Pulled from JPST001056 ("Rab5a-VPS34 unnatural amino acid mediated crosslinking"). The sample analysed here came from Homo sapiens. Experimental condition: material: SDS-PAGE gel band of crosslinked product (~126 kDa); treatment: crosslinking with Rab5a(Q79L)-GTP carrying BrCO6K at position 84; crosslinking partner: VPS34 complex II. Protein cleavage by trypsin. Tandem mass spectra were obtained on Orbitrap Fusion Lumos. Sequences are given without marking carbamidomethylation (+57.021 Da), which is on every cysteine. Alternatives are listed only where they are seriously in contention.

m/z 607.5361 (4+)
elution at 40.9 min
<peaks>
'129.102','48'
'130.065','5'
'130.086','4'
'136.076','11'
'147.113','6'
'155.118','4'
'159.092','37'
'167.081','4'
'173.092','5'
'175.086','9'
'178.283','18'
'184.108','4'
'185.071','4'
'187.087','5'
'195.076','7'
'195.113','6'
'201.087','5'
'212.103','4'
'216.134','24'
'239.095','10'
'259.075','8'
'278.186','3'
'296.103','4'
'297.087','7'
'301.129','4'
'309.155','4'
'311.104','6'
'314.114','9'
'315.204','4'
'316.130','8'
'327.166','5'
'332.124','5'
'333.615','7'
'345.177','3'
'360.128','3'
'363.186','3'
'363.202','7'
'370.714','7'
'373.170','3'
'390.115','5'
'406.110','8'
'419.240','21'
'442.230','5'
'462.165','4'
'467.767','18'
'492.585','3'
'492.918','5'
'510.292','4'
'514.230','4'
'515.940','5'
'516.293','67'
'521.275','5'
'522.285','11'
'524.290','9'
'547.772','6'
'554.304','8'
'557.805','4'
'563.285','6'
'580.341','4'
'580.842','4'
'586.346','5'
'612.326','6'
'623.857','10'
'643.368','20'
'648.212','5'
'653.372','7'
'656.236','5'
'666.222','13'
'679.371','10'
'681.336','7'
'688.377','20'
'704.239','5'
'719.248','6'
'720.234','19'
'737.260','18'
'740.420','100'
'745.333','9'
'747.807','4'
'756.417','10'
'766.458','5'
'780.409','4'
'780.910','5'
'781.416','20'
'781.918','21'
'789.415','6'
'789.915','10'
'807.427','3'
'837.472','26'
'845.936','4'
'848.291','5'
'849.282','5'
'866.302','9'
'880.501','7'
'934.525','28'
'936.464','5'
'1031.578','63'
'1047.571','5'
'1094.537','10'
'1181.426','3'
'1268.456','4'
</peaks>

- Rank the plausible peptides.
  QM(+15.99)M(+15.99)ENAEWESKPPPPGWRPK
ID confidence: firm, 99%
Runners-up: none

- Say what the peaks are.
  740.420 -> y6 | 516.293 -> y9^2 | 1031.578 -> y9 | 129.102 -> y1-H2O | 159.092 -> Imm-W | 934.525 -> y8 | 837.472 -> y7 | 216.134 -> int(SK) | 419.240 -> y7^2 | 781.918 -> y13^2 M+1 | 643.368 -> y5 | 688.377 -> y12^2 | 781.416 -> y13^2 | 720.234 -> b6-NH3 | 737.260 -> b6 | 467.767 -> y8^2 | 666.222 -> b5 | 623.857 -> y11^2 | 679.371 -> y12-H2O^2 | 866.302 -> b7 | 259.075 -> b2-NH3 | 406.110 -> b3-NH3 | 316.130 -> int(EW) | 370.714 -> y6^2 | 719.248 -> b6-H2O | 147.113 -> y1 | 195.113 -> int(PP) | 521.275 -> y13^3 | 849.282 -> b7-NH3 | 648.212 -> b5-H2O | 848.291 -> b7-H2O | 173.092 -> int(AE-CO) | 327.166 -> int(ESK-H2O) | 586.346 -> y4 | 201.087 -> int(AE) | 442.230 -> int(ESKP) | 212.103 -> b2-CH4SO | 1268.456 -> b10 | 580.842 -> y10^2 M+1 | 845.936 -> y14^2 | 130.086 -> y1-NH3 | 580.341 -> y10^2 | 462.165 -> int(M(+15.99)ENA) | 345.177 -> int(ESK) | 1181.426 -> b9

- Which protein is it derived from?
  Phosphoinositide 3-kinase regulatory subunit 4 (PIK3R4, Q99570), residues 963 to 982.

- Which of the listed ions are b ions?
  b5, b6, b7, b9 and b10.